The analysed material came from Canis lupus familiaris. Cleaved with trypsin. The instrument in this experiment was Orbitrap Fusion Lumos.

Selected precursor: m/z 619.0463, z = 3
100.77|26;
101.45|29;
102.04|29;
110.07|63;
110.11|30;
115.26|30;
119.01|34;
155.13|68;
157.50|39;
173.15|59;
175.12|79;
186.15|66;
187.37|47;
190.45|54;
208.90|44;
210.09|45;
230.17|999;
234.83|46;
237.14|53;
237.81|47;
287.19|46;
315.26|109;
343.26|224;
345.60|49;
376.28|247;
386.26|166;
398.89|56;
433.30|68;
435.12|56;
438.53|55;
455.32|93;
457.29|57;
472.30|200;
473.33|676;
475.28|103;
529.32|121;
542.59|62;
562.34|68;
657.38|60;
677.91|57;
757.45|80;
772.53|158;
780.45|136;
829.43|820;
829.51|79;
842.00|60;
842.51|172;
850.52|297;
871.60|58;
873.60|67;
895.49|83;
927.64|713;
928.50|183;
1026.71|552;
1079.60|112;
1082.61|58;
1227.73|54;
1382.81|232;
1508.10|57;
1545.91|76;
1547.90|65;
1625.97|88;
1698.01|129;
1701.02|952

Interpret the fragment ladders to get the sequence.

A neutral mass of 1854.117 Da follows from the precursor at m/z 619.0463 with charge 3+.

The y ladder begins at 19.018 (water plus a proton) and is read from the C-terminus:
y1 376.28: +357.26 = K(+229.16)
y2 473.33: +97.05 = P
y4 927.64: +454.31 = a gap, perhaps K(+229.16) + P
y5 1026.71: +99.07 = V
Delta mass, final y ion to intact peptide (MH+): 828.41 = unidentified residues

b ladder (N-terminus first), start = proton (1.007):
b1 343.26: +342.25 = L/I with the terminal +229.16
b2 472.30: +129.04 = E
b3 529.32: +57.02 = G
b4 657.38: +128.06 = Q
b6 829.43: +172.05 = a gap, perhaps D + G
b7 928.50: +99.07 = V
b9 1382.81: +454.31 = a gap, perhaps K(+229.16) + P
Interval from the last b ion to the full peptide (MH+ less H2O): 454.30 = a gap, perhaps K(+229.16) + P

That gives (tmt)-LEGQ(172.05 Da)V(454.31 Da)PK(tmt); these steps do not settle the rest. Mass does not tell L from I, so L stands for either.

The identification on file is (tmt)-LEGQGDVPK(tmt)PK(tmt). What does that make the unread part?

172.05 = GD (calculated 172.048)
454.31 = PK(tmt) (calculated 454.311)
The whole peptide comes to 1854.118 Da, against 1854.117 measured.

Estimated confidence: 0.99
Fragment assignments: 376.28: y1+; 473.33: y2+; 927.64: y4+; 1026.71: y5+; 343.26: b1+; 472.30: b2+; 529.32: b3+; 657.38: b4+; 829.43: b6+; 928.50: b7+; 1382.81: b9+; 455.32: y2-H2O+; 315.26: a1+; 230.17: tag ion